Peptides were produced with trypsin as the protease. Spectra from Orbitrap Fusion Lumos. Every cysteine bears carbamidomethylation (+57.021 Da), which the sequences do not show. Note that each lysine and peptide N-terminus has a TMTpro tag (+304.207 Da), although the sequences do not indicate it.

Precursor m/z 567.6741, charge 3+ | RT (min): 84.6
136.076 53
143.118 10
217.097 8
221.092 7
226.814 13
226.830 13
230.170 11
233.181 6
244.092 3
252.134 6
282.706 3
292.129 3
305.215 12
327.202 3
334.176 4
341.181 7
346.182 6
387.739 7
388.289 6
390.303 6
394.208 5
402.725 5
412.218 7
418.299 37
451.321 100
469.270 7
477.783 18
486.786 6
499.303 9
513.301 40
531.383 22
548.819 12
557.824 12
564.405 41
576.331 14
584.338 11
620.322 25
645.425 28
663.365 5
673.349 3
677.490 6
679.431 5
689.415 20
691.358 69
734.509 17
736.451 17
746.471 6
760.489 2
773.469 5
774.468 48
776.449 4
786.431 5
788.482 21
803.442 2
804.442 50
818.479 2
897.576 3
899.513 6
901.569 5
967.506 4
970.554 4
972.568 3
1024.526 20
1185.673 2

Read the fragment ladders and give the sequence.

The 3+ precursor at m/z 567.6741 corresponds to a neutral mass of 1700.000 Da.

From the C-terminus, the y series, with water plus one proton (19.018) as its origin:
y1 451.321: +432.303 = K(+304.21)
y2 564.405: +113.084 = L/I
y3 677.490: +113.085 = L/I
y4 734.509: +57.019 = G
y5 897.576: +163.067 = Y
Interval from the last y ion to the full peptide (MH+): 803.43 = an unassigned stretch

Series: b; read from: N-terminus; start: a proton (1.007):
b? 620.322: +619.315 = a gap consistent with E + W, after taking off the terminal +304.21
b? 691.358: +71.036 = A
b? 804.442: +113.084 = L/I
b? 967.506: +163.064 = Y
b? 1024.526: +57.020 = G
Final b -> MH+ less water: 658.47 = an unassigned stretch

Sequence with mass gaps: <619.315>ALYGLLK. Any L could be I.

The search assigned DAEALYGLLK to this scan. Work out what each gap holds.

619.315 Da is (tmtpro)-DAE, whose residues add up to 619.314.
Calculated mass 1700.001 Da; observed 1700.000 Da.

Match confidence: 0.99
Assigned peaks: [(136.076, "imm. Y"), (221.092, "int(YG)"), (282.706, "y2++"), (305.215, "tag ion"), (334.176, "int(LYG)"), (451.321, "y1+"), (564.405, "y2+"), (620.322, "b3+"), (663.365, "a4+"), (673.349, "b4-H2O+"), (677.490, "y3+"), (691.358, "b4+"), (734.509, "y4+"), (776.449, "a5+"), (786.431, "b5-H2O+"), (804.442, "b5+"), (897.576, "y5+"), (967.506, "b6+"), (1024.526, "b7+")]